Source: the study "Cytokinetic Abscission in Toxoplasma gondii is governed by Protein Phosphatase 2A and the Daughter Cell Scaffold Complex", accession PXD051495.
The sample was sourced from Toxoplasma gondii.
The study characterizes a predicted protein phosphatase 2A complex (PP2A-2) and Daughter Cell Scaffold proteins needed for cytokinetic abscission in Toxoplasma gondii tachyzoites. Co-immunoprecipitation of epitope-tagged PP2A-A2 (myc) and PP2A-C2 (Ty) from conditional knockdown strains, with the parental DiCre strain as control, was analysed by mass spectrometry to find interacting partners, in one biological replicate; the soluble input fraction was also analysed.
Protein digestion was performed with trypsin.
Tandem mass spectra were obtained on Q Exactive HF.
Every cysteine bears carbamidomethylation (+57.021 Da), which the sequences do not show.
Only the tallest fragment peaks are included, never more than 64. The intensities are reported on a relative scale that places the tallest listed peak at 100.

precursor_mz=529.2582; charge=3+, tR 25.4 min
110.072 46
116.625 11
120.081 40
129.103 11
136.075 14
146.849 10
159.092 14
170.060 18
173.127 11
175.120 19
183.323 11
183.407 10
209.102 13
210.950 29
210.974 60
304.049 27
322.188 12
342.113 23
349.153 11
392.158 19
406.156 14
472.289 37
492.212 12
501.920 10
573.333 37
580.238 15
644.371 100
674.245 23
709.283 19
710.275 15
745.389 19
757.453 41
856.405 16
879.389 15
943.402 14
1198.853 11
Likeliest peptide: QTM(+15.99)EDAHIATPSLR
How sure: probable
PTMs: oxidation on M3
Molecular formula: C65H108N20O24S
Monoisotopic mass: 1584.7566 Da
Error: -2.4 ppm
Explained intensity: 44%
Source protein: protein-serine/threonine phosphatase (TGME49_232340, S8F5Y7)
Protein positions: 37-50
Measured neutral mass: 1584.753 Da
Residues the ladder does not order: Q1-H7, P11-L13
Annotated peaks:
imm H	110.072
y1+	175.120
int. AH	209.102
int. AHI	322.188
a3+	349.153
b7-H2O++	406.156
y4+	472.289
y5+	573.333
y6+	644.371
b6-H2O+	674.245
y7+	757.453